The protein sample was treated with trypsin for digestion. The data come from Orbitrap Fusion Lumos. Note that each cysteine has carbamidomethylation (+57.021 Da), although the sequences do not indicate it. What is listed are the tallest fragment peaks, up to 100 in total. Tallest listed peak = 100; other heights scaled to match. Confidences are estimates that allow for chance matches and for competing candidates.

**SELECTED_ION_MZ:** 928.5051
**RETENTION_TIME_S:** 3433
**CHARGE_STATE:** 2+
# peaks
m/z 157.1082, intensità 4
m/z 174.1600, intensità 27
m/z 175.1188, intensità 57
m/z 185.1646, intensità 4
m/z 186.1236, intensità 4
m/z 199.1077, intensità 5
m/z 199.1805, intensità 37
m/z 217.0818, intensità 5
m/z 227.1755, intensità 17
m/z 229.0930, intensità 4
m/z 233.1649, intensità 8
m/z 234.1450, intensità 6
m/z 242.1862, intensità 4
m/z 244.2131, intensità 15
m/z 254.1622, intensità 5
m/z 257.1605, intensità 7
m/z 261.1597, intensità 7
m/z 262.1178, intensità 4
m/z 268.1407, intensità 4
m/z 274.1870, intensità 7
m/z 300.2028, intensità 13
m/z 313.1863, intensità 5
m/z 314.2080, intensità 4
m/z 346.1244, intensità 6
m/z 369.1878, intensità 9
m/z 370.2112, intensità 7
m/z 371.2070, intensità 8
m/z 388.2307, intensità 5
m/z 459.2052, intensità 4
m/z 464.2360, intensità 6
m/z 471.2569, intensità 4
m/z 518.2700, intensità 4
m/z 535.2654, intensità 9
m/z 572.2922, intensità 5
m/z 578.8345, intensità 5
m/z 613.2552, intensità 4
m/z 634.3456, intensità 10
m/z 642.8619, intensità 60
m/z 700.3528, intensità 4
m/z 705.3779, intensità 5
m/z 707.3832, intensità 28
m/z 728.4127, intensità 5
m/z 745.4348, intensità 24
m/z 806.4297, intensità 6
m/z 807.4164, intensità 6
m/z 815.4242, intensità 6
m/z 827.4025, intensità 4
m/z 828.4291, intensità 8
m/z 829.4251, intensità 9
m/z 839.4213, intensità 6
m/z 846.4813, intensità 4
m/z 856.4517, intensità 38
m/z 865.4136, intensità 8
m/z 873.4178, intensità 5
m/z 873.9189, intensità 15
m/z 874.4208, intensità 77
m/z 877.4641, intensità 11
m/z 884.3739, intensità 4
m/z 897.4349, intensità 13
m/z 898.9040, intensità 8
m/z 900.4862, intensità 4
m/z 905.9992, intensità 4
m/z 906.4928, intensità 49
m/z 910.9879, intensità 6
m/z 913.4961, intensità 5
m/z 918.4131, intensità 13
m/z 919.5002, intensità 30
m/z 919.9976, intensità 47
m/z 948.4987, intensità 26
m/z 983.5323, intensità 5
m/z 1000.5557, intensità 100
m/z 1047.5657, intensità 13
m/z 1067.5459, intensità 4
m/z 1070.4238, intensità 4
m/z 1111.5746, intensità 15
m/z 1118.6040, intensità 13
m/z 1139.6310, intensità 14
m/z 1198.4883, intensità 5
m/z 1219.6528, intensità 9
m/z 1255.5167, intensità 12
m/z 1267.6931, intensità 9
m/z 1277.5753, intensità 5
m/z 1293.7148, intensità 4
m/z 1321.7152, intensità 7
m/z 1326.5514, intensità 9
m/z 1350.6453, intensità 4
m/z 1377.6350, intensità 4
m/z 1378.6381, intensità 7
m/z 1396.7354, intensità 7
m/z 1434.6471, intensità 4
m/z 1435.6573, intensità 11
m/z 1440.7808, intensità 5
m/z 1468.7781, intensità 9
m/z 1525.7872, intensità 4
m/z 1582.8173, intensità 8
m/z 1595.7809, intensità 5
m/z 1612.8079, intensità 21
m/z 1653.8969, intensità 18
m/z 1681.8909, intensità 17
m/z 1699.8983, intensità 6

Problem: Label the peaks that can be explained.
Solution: 157.11 -> y1-H2O+; 175.12 -> y1+; 199.11 -> TP internal; 199.18 -> a2+; 217.08 -> SE internal; 227.18 -> b2+; 233.16 -> LF-CO internal; 254.16 -> RP internal; 257.16 -> y2-NH3+; 261.16 -> LF internal; 262.12 -> FN internal; 274.19 -> y2+; 314.21 -> b3+; 346.12 -> SEE internal; 371.21 -> y3-NH3+; 388.23 -> y3+; 459.21 -> ISEE internal; 518.27 -> y4-NH3+; 572.29 -> b5+; 578.83 -> y10++; 634.35 -> y11-NH3++; 642.86 -> y11++; 700.35 -> b6+; 707.38 -> y12++; 728.41 -> y6-NH3+; 745.43 -> y6+; 815.42 -> y14++; 839.42 -> b7-NH3+; 846.48 -> y7+; 856.45 -> b7+; 919.50 -> prec-H2O++; 920.00 -> prec-NH3++; 983.53 -> y9-NH3+; 1000.56 -> y9+; 1111.57 -> b10+; 1139.63 -> y10-NH3+; 1267.69 -> y11-NH3+; 1293.71 -> a12+; 1321.72 -> b12+; 1396.74 -> y12-NH3+; 1440.78 -> a13+; 1468.78 -> b13+; 1525.79 -> y13-NH3+; 1582.82 -> b14+; 1612.81 -> y14-NH3+; 1653.90 -> a15+; 1681.89 -> b15+

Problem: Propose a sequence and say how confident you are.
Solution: IISEEQRPGTPLFNVR
Confidence: very high, 99%
Alternative assignments: none found

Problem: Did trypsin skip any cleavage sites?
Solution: No site was missed.

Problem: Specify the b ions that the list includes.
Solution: b2, b3, b5, b6, b7, b10, b12, b13, b14 and b15.

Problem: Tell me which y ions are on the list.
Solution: y1, y2, y3, y6, y7, y9, y10, y11, y12 and y14.